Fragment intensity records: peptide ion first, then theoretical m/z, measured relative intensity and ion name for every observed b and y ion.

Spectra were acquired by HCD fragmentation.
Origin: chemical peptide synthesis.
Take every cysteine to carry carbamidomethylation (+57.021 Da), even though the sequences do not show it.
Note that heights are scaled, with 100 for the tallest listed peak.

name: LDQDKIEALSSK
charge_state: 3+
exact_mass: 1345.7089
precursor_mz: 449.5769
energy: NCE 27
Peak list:
147.113:5% = y1,229.118:15% = b2,234.145:7% = y2,321.177:14% = y3,357.177:1% = b3,434.261:6% = y4,438.263:4% = y8++,472.204:3% = b4
495.777:9% = y9++,505.298:14% = y5,559.806:22% = y10++,600.299:8% = b5,600.809:1% = b11++,617.320:100% = y11++,634.341:16% = y6,713.383:1% = b6
747.425:9% = y7,875.520:3% = y8,913.463:2% = b8,990.547:3% = y9
$$$$

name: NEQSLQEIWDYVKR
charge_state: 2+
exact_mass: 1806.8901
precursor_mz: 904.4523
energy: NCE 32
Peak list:
175.119:35% = y1,244.093:42% = b2,303.214:16% = y2,372.151:44% = b3,402.282:10% = y3,459.183:28% = b4,565.346:71% = y4,572.267:6% = b5
680.373:35% = y5,700.326:6% = b6,718.880:9% = y11++,782.910:9% = y12++,829.369:10% = b7,866.452:98% = y6,979.536:76% = y7,1108.579:97% = y8
1236.637:100% = y9,1349.721:54% = y10,1436.753:84% = y11,1564.812:15% = y12
$$$$

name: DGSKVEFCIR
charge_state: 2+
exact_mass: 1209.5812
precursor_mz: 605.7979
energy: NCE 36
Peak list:
173.056:7% = b2,175.119:14% = y1,260.088:3% = b3,288.203:3% = y2,388.183:3% = b4,448.234:8% = y3,476.258:9% = y7++,487.251:8% = b5
519.774:3% = y8++,548.284:7% = y9++,595.302:41% = y4,616.294:3% = b6,724.345:93% = y5,763.362:1% = b7,823.413:100% = y6,951.508:13% = y7
1038.540:2% = y8
$$$$

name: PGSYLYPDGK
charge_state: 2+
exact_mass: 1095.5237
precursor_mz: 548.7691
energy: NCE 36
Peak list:
147.113:6% = y1,155.081:25% = b2,204.134:47% = y2,242.114:26% = b3,319.161:13% = y3,405.177:14% = b4,416.214:100% = y4,500.243:5% = y9++
518.261:9% = b5,579.277:29% = y5,681.324:3% = b6,692.361:8% = y6,855.425:4% = y7,942.457:5% = y8,999.478:10% = y9
$$$$

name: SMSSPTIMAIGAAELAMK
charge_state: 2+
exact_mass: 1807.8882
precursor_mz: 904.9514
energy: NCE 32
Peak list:
147.113:8% = y1,219.080:45% = b2,278.153:14% = y2,306.112:15% = b3,349.190:21% = y3,393.144:6% = b4,462.274:24% = y4,591.317:16% = y5
662.354:19% = y6,704.328:3% = b7,708.883:13% = y14++,733.391:16% = y7,790.413:100% = y8,835.369:2% = b8,903.497:53% = y9,906.406:3% = b9
974.534:71% = y10,1105.574:93% = y11,1218.658:23% = y12,1319.706:15% = y13,1416.759:48% = y14,1503.791:5% = y15,1590.823:7% = y16
$$$$

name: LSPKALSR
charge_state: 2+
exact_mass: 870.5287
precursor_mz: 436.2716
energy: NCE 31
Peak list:
175.119:3% = y1,201.123:9% = b2,262.151:2% = y2,287.687:10% = y5++,336.214:100% = y6++,375.235:7% = y3,379.730:32% = y7++,446.272:50% = y4
497.308:1% = b5,574.367:23% = y5,671.420:44% = y6,758.452:5% = y7
$$$$